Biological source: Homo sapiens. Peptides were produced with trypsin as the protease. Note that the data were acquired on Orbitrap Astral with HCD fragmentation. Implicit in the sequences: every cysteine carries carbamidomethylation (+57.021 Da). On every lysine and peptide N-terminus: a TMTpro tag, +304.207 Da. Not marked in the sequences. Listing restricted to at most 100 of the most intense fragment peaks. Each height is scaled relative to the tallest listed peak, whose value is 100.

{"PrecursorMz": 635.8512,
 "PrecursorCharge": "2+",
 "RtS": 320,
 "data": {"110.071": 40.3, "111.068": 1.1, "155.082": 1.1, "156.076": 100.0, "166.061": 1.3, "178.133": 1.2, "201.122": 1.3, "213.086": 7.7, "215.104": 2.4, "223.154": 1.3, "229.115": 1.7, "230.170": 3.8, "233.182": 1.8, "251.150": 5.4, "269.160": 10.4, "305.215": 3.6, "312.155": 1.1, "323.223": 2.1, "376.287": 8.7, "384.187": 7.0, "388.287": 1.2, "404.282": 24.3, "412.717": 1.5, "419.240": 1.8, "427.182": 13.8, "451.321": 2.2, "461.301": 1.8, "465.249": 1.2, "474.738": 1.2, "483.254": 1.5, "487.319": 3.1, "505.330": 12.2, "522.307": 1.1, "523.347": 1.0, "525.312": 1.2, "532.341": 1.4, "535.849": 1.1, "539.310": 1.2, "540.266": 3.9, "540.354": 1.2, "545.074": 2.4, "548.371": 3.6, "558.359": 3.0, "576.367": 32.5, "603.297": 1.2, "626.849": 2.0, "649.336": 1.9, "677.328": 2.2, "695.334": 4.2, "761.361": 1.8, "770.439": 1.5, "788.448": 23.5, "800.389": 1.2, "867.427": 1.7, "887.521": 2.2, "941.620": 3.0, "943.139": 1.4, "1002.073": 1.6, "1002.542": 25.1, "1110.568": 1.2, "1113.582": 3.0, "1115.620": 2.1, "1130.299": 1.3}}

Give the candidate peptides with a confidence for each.
1. VTAPDVDLH, 99%

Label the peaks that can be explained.
| m/z | ion |
|---|---|
| 110.071 | imm(H) |
| 156.076 | y1 |
| 213.086 | int(PD) |
| 215.104 | int(DV) |
| 251.150 | y2-H2O |
| 269.160 | y2 |
| 305.215 | intact tag |
| 312.155 | int(PDV) |
| 376.287 | a1 |
| 384.187 | y3 |
| 404.282 | b1 |
| 427.182 | int(PDVD) |
| 465.249 | y4-H2O |
| 483.254 | y4 |
| 487.319 | b2-H2O |
| 505.330 | b2 |
| 540.266 | int(PDVDL) |
| 548.371 | a3 |
| 558.359 | b3-H2O |
| 576.367 | b3 |
| 626.849 | precursor-H2O++ |
| 677.328 | y6-H2O |
| 695.334 | y6 |
| 770.439 | b5-H2O |
| 788.448 | b5 |
| 867.427 | y8 |
| 887.521 | b6 |
| 1002.542 | b7 |
| 1115.620 | b8 |

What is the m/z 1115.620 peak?
You are looking at b8 at m/z 1115.620, which corresponds to the first 8 residues (VTAPDVDL), charge 1+.

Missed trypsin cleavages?
No missed sites.

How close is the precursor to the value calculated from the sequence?
The calculated m/z comes out at 635.8518, for an error of -0.9 ppm.

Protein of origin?
Neuroblast differentiation-associated protein AHNAK (AHNAK, Q09666), residues 4916 to 4924.